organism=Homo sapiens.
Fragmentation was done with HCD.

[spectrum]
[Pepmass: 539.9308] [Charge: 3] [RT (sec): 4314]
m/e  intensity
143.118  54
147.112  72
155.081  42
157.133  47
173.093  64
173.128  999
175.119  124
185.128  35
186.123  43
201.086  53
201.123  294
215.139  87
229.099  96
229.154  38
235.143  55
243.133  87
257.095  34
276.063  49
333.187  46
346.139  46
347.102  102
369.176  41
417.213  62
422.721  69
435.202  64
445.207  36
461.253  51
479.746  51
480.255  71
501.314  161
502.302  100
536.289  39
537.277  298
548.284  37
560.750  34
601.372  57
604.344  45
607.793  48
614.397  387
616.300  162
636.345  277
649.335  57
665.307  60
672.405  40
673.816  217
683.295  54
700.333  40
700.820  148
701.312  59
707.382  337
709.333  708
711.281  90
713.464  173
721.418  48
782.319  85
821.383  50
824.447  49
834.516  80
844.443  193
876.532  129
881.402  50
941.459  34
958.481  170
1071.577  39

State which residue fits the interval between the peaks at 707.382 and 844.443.
They sit 137.061 apart, and that matches histidine (H) (residue mass 137.059).

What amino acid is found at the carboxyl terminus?
R = arginine.

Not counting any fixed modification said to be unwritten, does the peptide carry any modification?
Yes, it has carbamidomethylation on C5.

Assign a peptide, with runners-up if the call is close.
SLADC[+57.0215]LNHAVGFASR
Probability: 99%
Also possible: nothing close

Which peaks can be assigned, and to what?
ion	m/z
y(1)	175.119
y(3)	333.187
y(4)	480.255
y(5)	537.277
y(6)	636.345
y(7)	707.382
y(8)	844.443
y(8)++	422.721
y(9)	958.481
y(9)++	479.746
y(10)	1071.577
y(10)++	536.289
y(11)++	616.300
y(12)++	673.816
y(13)++	709.333
b(2)	201.123
y(9)-NH3	941.459
y(11)-NH3++	607.793
y(12)-NH3++	665.307
y(13)-H2O++	700.333
y(13)-NH3++	700.820
b(4)-H2O	369.176
a(2)	173.128
internal LA-CO	157.133
internal LA	185.128
internal DC[+57.0215]	276.063
internal ADC[+57.0215]	347.102

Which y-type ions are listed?
y1, y3, y4, y5, y6, y7, y8, y9, y10, y11, y12 and y13.

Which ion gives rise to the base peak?
The peak at m/z 173.128 is a(2): the first 2 residues (SL), charge 1+, minus CO.